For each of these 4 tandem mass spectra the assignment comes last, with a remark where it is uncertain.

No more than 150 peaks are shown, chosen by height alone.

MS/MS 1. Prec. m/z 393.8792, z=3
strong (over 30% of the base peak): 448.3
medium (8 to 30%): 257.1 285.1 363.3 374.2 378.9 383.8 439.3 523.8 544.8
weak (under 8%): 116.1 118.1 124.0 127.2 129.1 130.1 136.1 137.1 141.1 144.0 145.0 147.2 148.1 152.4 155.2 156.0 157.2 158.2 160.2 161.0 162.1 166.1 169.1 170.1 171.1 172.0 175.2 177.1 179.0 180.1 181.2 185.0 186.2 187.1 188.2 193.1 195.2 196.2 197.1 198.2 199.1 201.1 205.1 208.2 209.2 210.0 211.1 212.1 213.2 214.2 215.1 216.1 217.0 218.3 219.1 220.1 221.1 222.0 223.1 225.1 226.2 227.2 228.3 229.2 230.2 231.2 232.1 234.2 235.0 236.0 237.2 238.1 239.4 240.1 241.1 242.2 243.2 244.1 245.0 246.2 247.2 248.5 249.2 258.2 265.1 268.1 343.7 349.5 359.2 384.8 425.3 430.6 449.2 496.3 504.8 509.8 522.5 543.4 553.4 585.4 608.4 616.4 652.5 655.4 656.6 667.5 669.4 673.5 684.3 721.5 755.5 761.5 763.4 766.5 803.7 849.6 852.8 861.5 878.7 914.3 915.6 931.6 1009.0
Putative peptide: (+57.02)-NIENGVAHIR - outside chance
Observed mass: 1178.616 Da
Matched peaks: y4 (496.3), y7++ +NGV (383.8), y8++ +E (448.3), y9++ +I (504.8), b2 +(+57.02)-NI (285.1), y8-H2O++ (439.3), a2 (257.1)

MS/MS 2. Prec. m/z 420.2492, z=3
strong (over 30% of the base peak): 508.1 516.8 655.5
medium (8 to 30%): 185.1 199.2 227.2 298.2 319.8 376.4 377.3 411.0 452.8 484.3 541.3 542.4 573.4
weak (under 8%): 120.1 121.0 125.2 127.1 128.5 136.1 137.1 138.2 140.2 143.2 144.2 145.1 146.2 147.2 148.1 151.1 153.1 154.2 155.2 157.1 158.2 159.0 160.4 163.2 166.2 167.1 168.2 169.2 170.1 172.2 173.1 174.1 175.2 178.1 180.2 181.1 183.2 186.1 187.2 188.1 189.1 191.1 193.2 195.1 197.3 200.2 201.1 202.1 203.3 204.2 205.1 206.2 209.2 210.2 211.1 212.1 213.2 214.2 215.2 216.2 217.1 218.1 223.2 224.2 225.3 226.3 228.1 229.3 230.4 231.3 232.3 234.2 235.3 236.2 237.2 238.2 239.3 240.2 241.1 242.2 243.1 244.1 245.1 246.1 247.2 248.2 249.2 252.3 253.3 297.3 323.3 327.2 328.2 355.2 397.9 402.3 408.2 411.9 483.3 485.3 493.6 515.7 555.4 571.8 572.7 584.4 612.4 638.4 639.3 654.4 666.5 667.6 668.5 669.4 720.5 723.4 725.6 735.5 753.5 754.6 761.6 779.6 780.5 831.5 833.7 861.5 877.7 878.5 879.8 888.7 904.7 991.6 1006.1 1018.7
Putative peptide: IIQALK(+8.01)DQADK(+8.01) - secure
Elemental formula: C42[13C]12H95N11[15N]4O18 | Error: -0.5 ppm | Protein: Ornithine aminotransferase 2 (rocD2, P60297) | Residues: 61-71 | Organism: Staphylococcus aureus | Observed mass: 1257.726 Da
Matched peaks: y8++ (452.8), y9++ +Q (516.8), y10++ +I (573.4), b2 +II (227.2), b3 +Q (355.2), y9-H2O++ (508.1), a2 (199.2), a3 (327.2)

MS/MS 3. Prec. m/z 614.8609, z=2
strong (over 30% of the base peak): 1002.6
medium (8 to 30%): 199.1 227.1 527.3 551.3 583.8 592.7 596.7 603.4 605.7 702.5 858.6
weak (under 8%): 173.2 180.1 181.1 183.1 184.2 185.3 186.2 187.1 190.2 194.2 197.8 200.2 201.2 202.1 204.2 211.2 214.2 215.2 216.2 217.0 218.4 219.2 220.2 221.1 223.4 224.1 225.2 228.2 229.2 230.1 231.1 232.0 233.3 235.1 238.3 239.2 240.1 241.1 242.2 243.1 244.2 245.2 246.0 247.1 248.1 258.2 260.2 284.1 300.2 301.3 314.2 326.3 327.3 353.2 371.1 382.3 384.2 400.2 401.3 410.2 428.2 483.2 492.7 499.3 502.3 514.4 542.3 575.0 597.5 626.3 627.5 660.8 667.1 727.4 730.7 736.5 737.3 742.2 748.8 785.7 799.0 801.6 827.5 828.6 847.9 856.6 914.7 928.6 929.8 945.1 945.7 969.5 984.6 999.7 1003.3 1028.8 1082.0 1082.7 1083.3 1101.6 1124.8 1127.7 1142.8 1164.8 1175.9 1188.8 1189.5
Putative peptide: (+26.02)-TVGSGVVTEIIK - favoured
Observed mass: 1227.707 Da
Matched peaks: y4 (502.3), y5 +T (603.4), y6 +V (702.5), y7 +V (801.6), y8 +G (858.6), y9 +S (945.7), y10 +G (1002.6), y11++ +V (551.3), b2 +(+26.02)-TV (227.1), b3 +G (284.1), b5 +SG (428.2), b6 +V (527.3), b7 +V (626.3), b8 +T (727.4), b10 +EI (969.5), b11 +I (1082.7), y10-H2O (984.6), a2 (199.1), a6 (499.3), precursor-H2O++ (605.7)

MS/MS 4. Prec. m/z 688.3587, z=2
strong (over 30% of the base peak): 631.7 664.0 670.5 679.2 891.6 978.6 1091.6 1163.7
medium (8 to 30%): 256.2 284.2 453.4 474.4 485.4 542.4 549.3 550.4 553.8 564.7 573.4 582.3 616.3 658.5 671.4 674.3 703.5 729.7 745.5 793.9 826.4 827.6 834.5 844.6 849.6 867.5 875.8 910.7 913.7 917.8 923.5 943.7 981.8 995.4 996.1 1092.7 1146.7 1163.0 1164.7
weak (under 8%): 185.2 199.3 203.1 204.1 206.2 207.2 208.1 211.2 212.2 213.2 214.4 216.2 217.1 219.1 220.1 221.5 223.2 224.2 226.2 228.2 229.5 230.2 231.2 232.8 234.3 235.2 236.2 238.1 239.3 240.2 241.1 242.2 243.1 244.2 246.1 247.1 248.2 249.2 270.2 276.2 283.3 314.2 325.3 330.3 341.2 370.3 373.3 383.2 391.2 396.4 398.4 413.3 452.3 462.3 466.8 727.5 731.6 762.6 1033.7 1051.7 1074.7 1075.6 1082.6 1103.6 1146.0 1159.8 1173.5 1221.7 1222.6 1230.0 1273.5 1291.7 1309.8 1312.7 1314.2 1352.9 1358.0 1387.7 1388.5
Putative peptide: IVGQSGMSYGALGK(+8.01) - secure
Elemental formula: C53[13C]6H98N14[15N]2O19S | Error: -2.1 ppm | Protein: Ferredoxin-dependent glutamate synthase (NWMN_2357, A0A0H3KAF3) | Residues: 179-192 | Organism: Staphylococcus aureus | Observed mass: 1374.703 Da
Matched peaks: y2 +GK(+8.01) (212.2), y3 +L (325.3), y4 +A (396.4), y5 +G (453.4), y7 +SY (703.5), y8 +M (834.5), y9 +G (891.6), y10 +S (978.6), y11++ +Q (553.8), y12 +G (1163.7), y13++ +V (631.7), b2 +IV (213.2), b3 +G (270.2), b4 +Q (398.4), b5 +S (485.4), b6 +G (542.4), b9 +MSY (923.5), b11 +GA (1051.7), b13 +LG (1221.7), y12-H2O++ (573.4), b11-H2O (1033.7), a4 (370.3), b12-H2O or y12-NH3 (1146.7), precursor-H2O++ (679.2), b13 M+1 (1222.6)

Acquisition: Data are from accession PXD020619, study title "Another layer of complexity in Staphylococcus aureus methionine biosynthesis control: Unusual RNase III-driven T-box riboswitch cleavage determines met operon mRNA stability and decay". Biological source: Staphylococcus aureus subsp. aureus str. Newman. For digestion, trypsin was used. Fragments were measured at unit resolution, so match them within 0.5 m/z.